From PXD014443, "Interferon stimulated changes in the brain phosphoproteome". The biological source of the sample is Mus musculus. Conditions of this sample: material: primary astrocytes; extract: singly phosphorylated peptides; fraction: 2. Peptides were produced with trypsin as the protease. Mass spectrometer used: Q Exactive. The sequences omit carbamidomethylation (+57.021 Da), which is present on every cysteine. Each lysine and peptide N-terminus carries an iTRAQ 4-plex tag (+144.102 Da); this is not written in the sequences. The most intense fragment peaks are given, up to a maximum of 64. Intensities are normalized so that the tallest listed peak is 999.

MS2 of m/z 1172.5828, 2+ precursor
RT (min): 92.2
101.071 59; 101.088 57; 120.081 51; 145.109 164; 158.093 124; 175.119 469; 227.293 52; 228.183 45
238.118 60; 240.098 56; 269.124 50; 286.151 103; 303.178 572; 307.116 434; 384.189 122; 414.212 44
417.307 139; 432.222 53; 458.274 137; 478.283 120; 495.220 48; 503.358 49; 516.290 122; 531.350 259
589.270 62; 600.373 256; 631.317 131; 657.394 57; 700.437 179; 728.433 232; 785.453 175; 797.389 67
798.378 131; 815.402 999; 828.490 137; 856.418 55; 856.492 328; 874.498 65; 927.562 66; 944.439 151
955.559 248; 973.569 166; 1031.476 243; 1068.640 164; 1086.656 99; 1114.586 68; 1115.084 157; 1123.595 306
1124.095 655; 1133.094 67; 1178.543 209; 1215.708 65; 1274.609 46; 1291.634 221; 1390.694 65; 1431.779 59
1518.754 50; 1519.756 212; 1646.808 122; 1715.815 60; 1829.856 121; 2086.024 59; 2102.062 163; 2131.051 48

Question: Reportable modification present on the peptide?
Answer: Yes (phosphorylation on S3).

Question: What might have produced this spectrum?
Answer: KNS[Phospho]GAGAVLFSEPSAQEQR
Posterior probability: 99%
Other contenders: none close

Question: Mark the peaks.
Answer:
immonium Q 101.071
immonium F 120.081
cleaved tag 145.109
y1-NH3 158.093
y1 175.119
y2-NH3 286.151
y2 303.178
internal PSAQ 384.189
y3-H2O 414.212
b1 417.307
y3 432.222
a2 503.358
b2 531.350
b3-H3PO4 600.373
y5 631.317
b4-H3PO4 657.394
b5-H3PO4 728.433
b6-H3PO4 785.453
y7-H2O 797.389
y7-NH3 798.378
y7 815.402
b7-H3PO4 856.492
y8 944.439
b8-H3PO4 955.559
y9 1031.476
b9-H3PO4 1068.640
parent-H3PO4++ 1123.595
parent-H3PO4++ isotope 1124.095
y10 1178.543
b10-H3PO4 1215.708
y11-NH3 1274.609
y11 1291.634
y12 1390.694
b12-H3PO4 1431.779
y14 1518.754
y16 1646.808

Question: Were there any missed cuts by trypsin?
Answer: 1 (after K1).

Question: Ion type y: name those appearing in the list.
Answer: y1, y2, y3, y5, y7, y8, y9, y10, y11, y12, y14 and y16.